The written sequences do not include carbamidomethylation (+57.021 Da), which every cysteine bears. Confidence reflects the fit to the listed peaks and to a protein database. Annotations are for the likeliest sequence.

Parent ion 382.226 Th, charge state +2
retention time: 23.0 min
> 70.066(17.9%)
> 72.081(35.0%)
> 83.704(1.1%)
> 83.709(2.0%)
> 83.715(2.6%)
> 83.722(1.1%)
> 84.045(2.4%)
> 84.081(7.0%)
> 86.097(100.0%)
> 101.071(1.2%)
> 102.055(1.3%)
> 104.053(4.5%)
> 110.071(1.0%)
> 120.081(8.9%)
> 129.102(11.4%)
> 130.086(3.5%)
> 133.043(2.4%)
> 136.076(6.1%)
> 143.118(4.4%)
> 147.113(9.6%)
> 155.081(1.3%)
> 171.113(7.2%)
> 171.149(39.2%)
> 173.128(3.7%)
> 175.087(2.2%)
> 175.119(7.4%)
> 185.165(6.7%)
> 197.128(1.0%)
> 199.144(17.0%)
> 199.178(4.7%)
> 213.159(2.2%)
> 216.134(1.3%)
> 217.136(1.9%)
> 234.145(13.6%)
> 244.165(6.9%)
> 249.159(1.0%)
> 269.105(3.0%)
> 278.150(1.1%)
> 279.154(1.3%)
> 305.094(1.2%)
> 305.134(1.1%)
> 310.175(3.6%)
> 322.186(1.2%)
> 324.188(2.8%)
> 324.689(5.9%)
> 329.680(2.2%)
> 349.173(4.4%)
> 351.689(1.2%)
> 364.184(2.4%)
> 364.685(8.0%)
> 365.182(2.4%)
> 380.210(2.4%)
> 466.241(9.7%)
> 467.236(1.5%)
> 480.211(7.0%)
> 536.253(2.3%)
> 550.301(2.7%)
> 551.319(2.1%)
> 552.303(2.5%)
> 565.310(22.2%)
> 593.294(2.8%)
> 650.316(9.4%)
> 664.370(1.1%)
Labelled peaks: 175.119 is y1, 322.186 is y2, 466.241 is y4, 565.310 is y5, 199.144 is b2, 171.149 is a2, 72.081 is imm(V), 120.081 is imm(F)
Possible peptides:
1. VVVGSFR (95%)
Explained intensity: 31%; Bond coverage: 4 of 6; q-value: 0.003; Protein: Mitochondrial ribosomal protein S17 (PSYICH_LOCUS14107, A0A9P0D5M5); Order not fixed by the main ion series: G4-S5

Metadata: In terms of species, the sample is from Psylliodes chrysocephalus. Recorded for this sample: material: whole body, adult females (pool of 4). Proteins were proteolysed with trypsin. Setup: Q Exactive, HCD.